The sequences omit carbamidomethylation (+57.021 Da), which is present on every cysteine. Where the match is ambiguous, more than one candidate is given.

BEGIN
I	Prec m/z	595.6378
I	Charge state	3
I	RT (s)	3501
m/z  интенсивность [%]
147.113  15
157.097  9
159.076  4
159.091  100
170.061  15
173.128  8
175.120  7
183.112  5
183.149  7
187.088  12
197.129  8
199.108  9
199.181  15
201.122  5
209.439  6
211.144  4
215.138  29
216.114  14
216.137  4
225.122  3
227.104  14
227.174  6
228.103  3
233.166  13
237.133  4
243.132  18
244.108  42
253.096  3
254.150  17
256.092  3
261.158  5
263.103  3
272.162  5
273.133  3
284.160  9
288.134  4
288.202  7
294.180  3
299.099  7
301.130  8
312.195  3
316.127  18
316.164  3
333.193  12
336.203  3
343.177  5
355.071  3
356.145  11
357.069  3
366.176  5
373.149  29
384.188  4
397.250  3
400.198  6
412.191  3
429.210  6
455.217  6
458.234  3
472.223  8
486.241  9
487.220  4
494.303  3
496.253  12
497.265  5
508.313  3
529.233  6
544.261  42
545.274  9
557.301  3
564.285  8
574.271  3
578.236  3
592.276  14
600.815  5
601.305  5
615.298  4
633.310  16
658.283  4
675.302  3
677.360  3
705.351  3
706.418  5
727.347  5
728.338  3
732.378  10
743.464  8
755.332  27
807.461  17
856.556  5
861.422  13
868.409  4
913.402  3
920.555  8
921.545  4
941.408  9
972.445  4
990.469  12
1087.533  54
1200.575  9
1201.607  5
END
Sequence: VGWEILPEEVHYWK
Confidence: near certain, 99%
Modifications: none
Precursor mass error: -1.0 ppm
Cleavages seen: 12 of 13
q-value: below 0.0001
Protein match: Testis-expressed protein 50 (TEX50, A0A1B0GTY4)
Protein positions: 33-46
Species: Homo sapiens
Fragment matches:
| m/z | ion |
|---|---|
| 147.11 | y1 |
| 157.10 | b2 |
| 159.09 | immonium W |
| 316.16 | y2-NH3 |
| 333.19 | y2 |
| 343.18 | b3 |
| 356.15 | internal-PEE |
| 366.18 | internal-EVH |
| 373.15 | internal-GWE |
| 400.20 | internal-VHY |
| 429.21 | internal-WEI |
| 472.22 | b4 |
| 487.22 | y7-NH3++ |
| 496.25 | y3 |
| 544.26 | y8++ |
| 592.28 | internal-PEEVH |
| 600.82 | y9++ |
| 633.31 | y4 |
| 732.38 | y5 |
| 755.33 | internal-PEEVHY |
| 861.42 | y6 |
| 972.45 | y7-H2O |
| 990.47 | y7 |
| 1087.53 | y8 |

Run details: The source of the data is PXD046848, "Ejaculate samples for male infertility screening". Organism(s): Homo sapiens. Sample details: material: spermatozoa; clinical group: healthy normozoospermic fertile. The protease here was trypsin. Instrument = Q Exactive HF.